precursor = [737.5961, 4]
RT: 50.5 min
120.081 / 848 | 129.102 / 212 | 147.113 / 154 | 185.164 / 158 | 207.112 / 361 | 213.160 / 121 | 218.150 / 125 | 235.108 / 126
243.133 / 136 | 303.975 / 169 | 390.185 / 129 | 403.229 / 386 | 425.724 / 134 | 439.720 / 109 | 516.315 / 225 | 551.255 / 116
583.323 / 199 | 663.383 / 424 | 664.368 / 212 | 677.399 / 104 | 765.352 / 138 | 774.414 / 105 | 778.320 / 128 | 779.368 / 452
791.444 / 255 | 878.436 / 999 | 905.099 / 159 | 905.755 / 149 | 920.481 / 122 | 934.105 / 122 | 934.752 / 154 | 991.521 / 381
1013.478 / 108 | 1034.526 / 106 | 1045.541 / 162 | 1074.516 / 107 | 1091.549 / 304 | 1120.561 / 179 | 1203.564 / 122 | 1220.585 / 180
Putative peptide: FSGDLDDQTC[+57.0215]REDLHILFSN[+0.9840]HGEIK
Reliability: 55%
Next best: something unlisted 45%
Explained peaks: 120.081 -> immonium F | 129.102 -> y1-H2O+ | 147.113 -> y1+ | 207.112 -> a2+ | 235.108 -> b2+ | 583.323 -> y5+ | 905.099 -> y23+++ | 934.105 -> y24+++ | 1045.541 -> y9+

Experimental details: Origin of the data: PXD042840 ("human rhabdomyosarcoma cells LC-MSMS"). The biological source of the sample is Homo sapiens. Digestion protease: trypsin. Instrument: Q Exactive HF, HCD.